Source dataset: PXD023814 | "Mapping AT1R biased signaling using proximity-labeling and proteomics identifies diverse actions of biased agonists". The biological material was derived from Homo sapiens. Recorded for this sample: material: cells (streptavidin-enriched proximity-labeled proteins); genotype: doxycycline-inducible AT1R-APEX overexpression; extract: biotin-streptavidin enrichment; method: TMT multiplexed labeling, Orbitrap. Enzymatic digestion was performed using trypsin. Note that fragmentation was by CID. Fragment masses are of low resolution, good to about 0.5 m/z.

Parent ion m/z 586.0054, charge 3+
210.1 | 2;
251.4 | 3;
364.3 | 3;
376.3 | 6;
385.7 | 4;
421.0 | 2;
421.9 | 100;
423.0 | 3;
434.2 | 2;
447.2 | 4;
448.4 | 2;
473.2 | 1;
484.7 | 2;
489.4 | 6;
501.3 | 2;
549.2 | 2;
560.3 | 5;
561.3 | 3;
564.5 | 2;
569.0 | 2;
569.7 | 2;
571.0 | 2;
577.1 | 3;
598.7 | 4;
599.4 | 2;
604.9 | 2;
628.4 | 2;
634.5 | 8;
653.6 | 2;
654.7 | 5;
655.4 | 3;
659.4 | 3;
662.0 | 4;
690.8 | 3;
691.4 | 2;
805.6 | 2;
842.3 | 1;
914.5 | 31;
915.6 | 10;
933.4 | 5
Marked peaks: 376.3 = y_1, 489.4 = y_2, 560.3 = y_3, 659.4 = y_4, 914.5 = y_7, 501.3 = b_2, 251.4 = b_2²⁺, 364.3 = b_4²⁺, 421.9 = b_5²⁺, 549.2 = b_8²⁺, 634.5 = b_10²⁺, 690.8 = b_11²⁺, 915.6 = y_7 iso1
Putative peptide: (+229.16)-RDPEDPSAVALK(+229.16)
Probability: 0.99
Calculated monoisotopic mass: 1754.9932 Da; Error: +0.6 ppm; Cleavages seen: 7 of 11; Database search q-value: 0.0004; Protein: Phosphatidylinositol 4-kinase beta (PI4KB, Q9UBF8); Protein positions: 523-534; Organism: Homo sapiens; Measured neutral mass: 1754.994 Da; Residues whose order the peaks leave open: R1-D2, P3-E4, P6-A8